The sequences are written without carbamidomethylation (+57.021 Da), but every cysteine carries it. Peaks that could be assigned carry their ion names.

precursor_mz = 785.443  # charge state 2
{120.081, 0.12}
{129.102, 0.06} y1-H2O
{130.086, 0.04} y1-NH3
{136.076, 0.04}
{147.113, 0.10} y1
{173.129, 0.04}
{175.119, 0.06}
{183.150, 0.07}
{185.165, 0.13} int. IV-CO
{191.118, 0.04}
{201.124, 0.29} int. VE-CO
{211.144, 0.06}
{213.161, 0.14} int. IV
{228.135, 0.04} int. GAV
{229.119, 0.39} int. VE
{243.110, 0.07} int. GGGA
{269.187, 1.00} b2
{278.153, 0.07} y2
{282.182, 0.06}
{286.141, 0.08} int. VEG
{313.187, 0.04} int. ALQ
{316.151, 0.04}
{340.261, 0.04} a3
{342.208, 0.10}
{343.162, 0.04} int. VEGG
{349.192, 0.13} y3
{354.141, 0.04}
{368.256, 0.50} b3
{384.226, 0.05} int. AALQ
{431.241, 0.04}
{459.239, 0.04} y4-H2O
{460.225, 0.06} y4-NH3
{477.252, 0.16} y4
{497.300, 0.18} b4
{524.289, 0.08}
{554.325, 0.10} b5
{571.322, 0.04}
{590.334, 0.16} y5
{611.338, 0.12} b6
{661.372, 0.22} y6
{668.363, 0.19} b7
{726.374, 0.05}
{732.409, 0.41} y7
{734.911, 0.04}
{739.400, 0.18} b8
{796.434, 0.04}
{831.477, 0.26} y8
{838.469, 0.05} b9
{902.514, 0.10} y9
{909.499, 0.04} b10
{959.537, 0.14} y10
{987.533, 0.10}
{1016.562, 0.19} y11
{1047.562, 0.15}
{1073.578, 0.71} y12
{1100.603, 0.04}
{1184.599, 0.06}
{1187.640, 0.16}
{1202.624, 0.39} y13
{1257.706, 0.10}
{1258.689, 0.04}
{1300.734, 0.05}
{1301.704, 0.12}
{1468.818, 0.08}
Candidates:
1) (+42.01)-IIVEGGGAVAALQAMK, 99%
Modified residues: acetylation on the N-terminus; Formula: C69H120N18O21S; Calculated monoisotopic mass: 1568.8596 Da; Protein: Armadillo repeat-containing protein 6 (ARMC6, Q6NXE6); Residues: 407-422; Neutral mass: 1568.871 Da; Order not fixed by the main ion series: I1-I2

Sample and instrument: Derived from Homo sapiens. Digestion protease: trypsin. Dissociation method: HCD.